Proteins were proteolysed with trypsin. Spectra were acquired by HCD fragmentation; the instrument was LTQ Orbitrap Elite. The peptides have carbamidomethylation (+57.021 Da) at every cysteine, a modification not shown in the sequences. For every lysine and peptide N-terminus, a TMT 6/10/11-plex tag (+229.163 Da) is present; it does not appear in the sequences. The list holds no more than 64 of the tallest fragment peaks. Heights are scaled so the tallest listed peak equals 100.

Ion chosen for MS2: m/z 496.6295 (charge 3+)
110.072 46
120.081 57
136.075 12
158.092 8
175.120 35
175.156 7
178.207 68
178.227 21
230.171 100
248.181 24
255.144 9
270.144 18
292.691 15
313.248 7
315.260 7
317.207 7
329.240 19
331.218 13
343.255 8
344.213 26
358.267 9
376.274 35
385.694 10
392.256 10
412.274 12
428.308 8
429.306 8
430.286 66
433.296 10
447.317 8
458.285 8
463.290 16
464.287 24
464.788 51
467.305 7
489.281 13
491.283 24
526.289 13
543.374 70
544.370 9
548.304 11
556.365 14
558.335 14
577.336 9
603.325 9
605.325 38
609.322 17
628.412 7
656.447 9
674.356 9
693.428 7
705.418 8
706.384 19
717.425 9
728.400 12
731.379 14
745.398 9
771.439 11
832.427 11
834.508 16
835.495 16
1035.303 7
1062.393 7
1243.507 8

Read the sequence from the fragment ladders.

For precursor m/z 496.6295 and charge 3+: neutral mass 1486.867 Da.

y-ion series, C-terminus onward, starting at 19.018 (water plus a proton):
y1 175.120: +156.102 = R
y? 489.281: +314.161 = a stretch that the mass alone does not identify
y? 603.325: +114.044 = N
y? 674.356: +71.031 = A
y? 731.379: +57.023 = G
y? 832.427: +101.048 = T
Difference between MH+ and the last y ion: 655.45 = a stretch that the mass alone does not identify

In the b series, reading runs from the N-terminus and begins at a proton (1.007):
b1 331.218: +330.211 = T with the terminal +229.16
b2 430.286: +99.068 = V
b3 543.374: +113.088 = L/I
b4 656.447: +113.073 = L/I

Partial sequence: TVLLTGAN(314.161 Da)R. I and L are not distinguished.

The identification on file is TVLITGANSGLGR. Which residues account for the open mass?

SGLG accounts for the 314.161 gap (calc. 314.159).
Its calculated mass is 1486.867 Da, and the precursor gives 1486.867.

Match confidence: 99%
Peak annotations:
y1-NH3	158.092
y1	175.120
tag ion	230.171
b1	331.218
b2-H2O	412.274
b2	430.286
y5	489.281
b3	543.374
y6	603.325
b4	656.447
y7	674.356
y8	731.379
y9	832.427